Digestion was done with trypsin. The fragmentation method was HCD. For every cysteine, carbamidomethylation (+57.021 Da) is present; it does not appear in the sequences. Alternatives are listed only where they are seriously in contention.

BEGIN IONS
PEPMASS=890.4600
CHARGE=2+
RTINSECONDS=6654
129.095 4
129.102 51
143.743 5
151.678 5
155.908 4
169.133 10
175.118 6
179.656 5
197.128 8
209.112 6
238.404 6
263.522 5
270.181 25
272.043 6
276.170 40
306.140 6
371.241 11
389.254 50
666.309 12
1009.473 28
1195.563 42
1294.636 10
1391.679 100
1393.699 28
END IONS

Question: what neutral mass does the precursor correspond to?
Take the m/z, subtract 1.00728, multiply what remains by 2, and you get 1778.905 Da.

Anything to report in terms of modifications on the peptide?
Nope.

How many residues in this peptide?
Residues: 14.

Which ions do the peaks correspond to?
- y1, 175.118
- y5, 666.309
- y8, 1009.473
- y9, 1195.563
- y10, 1294.636
- y11, 1391.679
- b2, 276.170
- b3, 389.254
- b3-H2O, 371.241
- int(PV-CO), 169.133
- int(PV), 197.128

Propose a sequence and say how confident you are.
{"FKLPVWETIVCTMR": "90%"}

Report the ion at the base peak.
That's y11 at m/z 1391.679, in other words the last 11 residues (PVWETIVCTMR), charge 1+.

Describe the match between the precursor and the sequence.
The expected m/z is 890.4679, making the error -8.8 ppm.

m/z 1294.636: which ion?
The m/z 1294.636 peak is y10, meaning the last 10 residues (VWETIVCTMR), charge 1+.

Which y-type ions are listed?
y1, y5, y8, y9, y10 and y11.